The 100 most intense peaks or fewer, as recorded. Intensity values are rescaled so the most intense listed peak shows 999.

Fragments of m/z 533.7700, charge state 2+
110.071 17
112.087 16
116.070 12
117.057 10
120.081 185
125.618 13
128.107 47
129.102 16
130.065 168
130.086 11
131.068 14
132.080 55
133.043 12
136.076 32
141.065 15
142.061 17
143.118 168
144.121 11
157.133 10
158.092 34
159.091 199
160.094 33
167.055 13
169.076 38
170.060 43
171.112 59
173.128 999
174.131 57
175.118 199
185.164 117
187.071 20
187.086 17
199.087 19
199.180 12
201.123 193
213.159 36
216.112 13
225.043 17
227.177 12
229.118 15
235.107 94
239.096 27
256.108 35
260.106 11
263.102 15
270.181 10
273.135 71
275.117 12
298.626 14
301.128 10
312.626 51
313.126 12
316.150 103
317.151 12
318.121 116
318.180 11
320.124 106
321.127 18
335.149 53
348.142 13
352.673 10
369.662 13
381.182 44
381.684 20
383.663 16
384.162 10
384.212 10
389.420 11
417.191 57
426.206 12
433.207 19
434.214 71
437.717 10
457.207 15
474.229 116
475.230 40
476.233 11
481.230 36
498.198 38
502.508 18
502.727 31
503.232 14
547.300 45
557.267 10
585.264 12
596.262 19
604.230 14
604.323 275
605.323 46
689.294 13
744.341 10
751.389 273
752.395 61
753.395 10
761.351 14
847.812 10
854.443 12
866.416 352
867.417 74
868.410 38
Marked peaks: 112.087 imm R-NH3, 120.081 imm F, 133.043 imm C(cam), 143.118 internal GL-CO, 144.121 internal GL-CO M+1, 158.092 y1-NH3, 171.112 internal GL, 173.128 a2, 174.131 a2 M+1, 175.118 y1, 185.164 internal LV-CO, 201.123 b2, 213.159 internal LV, 229.118 internal LD, 235.107 internal DF-CO, 260.106 internal VC[+57.0215], 263.102 internal DF, 270.181 internal GLV, 316.150 b3, 317.151 b3 M+1, 318.121 y2-NH3, 318.180 internal FGL, 320.124 internal DFG, 321.127 internal DFG M+1, 335.149 y2, 417.191 y3-NH3, 433.207 internal LDFG, 434.214 y3, 547.300 y4, 604.323 y5, 605.323 y5 M+1, 751.389 y6, 752.395 y6 M+1, 753.395 y6 M+2, 866.416 y7, 867.417 y7 M+1
Likeliest peptide: SLDFGLVC[+57.0215]R (confidence 99%)
Molecular formula: C46H75N13O14S; Calculated mass: 1065.5277 Da; Explained intensity: 69%; Protein match: Mucin-5B (MUC5B, Q9HC84); Protein's organism: Homo sapiens; Precursor neutral mass: 1065.525 Da

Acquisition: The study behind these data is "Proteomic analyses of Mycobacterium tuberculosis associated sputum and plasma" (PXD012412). Species in the dataset: Mycobacterium tuberculosis and Homo sapiens. Conditions of this sample: extract: FASP tryptic digest. Digestion protease: trypsin. Tandem mass spectra were obtained on Q Exactive by means of HCD fragmentation.